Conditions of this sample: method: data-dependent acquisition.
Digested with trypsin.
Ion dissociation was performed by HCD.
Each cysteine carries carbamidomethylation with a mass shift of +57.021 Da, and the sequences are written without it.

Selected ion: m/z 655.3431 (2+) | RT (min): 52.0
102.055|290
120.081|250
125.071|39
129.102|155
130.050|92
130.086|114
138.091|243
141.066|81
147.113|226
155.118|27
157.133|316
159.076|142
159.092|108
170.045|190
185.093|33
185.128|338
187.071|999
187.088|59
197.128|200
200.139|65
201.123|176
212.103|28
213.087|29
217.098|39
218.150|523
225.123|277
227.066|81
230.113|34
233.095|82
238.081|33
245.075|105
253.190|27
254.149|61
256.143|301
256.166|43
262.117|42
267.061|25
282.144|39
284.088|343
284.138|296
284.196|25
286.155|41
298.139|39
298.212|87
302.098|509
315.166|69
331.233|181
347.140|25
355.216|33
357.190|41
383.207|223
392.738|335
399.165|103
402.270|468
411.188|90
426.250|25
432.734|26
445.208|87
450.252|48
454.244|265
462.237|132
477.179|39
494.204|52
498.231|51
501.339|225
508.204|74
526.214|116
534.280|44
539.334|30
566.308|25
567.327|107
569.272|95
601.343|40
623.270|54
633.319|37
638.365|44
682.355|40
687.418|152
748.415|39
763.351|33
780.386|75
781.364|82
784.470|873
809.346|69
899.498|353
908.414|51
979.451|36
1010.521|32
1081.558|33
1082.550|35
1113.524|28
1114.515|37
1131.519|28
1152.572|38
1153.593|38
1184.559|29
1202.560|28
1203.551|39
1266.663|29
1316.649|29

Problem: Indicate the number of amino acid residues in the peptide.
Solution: Length: 12 residues.

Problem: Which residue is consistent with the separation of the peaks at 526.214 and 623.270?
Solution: Taking the difference yields 97.056, in agreement with proline (P), residue mass 97.053.

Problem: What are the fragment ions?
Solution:
147.113 → y1+
218.150 → y2+
331.233 → y3+
402.270 → y4+
501.339 → y5+
687.418 → y6+
784.470 → y7+
392.738 → y7++
899.498 → y8+
450.252 → y8++
225.123 → b2+
282.144 → b3+
411.188 → b4+
526.214 → b5+
623.270 → b6+
809.346 → b7+
908.414 → b8+
979.451 → b9+
129.102 → y1-H2O+
130.086 → y1-NH3+
200.139 → y2-H2O+
201.123 → y2-NH3+
1010.521 → y9-H2O+
534.280 → y10-H2O++
508.204 → b5-H2O+
197.128 → a2+
254.149 → a3+
256.166 → internal-AIA
284.088 → internal-GED-H2O
284.196 → internal-VAI
302.098 → internal-GED
357.190 → internal-WVA
383.207 → internal-PWV
399.165 → internal-DPW
454.244 → internal-PWVA
498.231 → internal-DPWV
567.327 → internal-PWVAI
638.365 → internal-PWVAIA
102.055 → imm(E)
159.092 → imm(W)

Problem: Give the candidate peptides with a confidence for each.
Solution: [-17.0265]-QLGEDPWVAIAK (very strong)